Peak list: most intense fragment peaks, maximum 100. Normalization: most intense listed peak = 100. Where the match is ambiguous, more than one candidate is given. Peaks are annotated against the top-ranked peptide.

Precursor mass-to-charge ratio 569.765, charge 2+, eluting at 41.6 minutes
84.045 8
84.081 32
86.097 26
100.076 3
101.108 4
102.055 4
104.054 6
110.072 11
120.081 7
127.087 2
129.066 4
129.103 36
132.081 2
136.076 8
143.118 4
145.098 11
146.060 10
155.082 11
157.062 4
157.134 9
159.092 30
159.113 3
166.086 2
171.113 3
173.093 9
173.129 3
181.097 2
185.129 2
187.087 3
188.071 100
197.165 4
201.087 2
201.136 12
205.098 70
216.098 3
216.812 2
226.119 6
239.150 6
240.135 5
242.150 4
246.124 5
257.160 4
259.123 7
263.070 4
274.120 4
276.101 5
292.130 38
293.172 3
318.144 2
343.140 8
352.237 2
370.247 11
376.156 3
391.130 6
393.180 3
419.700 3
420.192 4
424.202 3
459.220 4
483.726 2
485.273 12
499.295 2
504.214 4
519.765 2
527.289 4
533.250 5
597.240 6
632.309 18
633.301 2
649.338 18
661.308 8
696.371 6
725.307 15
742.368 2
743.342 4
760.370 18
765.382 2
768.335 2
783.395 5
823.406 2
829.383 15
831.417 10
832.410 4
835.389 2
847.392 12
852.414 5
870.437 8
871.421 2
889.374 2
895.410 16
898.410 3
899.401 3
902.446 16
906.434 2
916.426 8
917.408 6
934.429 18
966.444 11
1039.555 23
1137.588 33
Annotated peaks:
205.10  y(1)
292.13  y(2)
257.16  b(2)
370.25  b(3)
485.27  b(4)
632.31  b(5)
760.37  b(6)
847.39  b(7)
424.20  b(7)++
934.43  b(8)
187.09  y(1)-H2O
274.12  y(2)-H2O
239.15  b(2)-H2O
240.14  b(2)-NH3
352.24  b(3)-H2O
696.37  b(6)-CH4SO
742.37  b(6)-H2O
743.34  b(6)-NH3
829.38  b(7)-H2O
870.44  b(8)-CH4SO
916.43  b(8)-H2O
917.41  b(8)-NH3
101.11  a(1)
906.43  a(8)
376.16  int(LDM[Oxidation])
391.13  int(DM[Oxidation]Q)
504.21  int(QLDM[Oxidation])
84.05  immonium Q-NH3
84.08  immonium K-NH3
86.10  immonium L/I
104.05  immonium M
159.09  immonium W
Leading candidate: KQLDM[Oxidation]QSSW - 99%
PTMs: oxidation on M5 | Molecular formula: C48H75N13O17S | Theoretical neutral mass: 1137.5125 Da | Matched intensity: 43% | Source protein: Zinc finger CCCH domain-containing protein 14 (ZC3H14, Q6PJT7) | Position in protein: 245-253 | Species: Homo sapiens | Order taken from the database: K1-Q2

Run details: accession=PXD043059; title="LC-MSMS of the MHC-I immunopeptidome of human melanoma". Species: Homo sapiens. Experimental condition: extract: MHC class I immunoprecipitated peptides. No enzymatic digestion preceded the measurement of these peptides. Data were collected on orbitrap.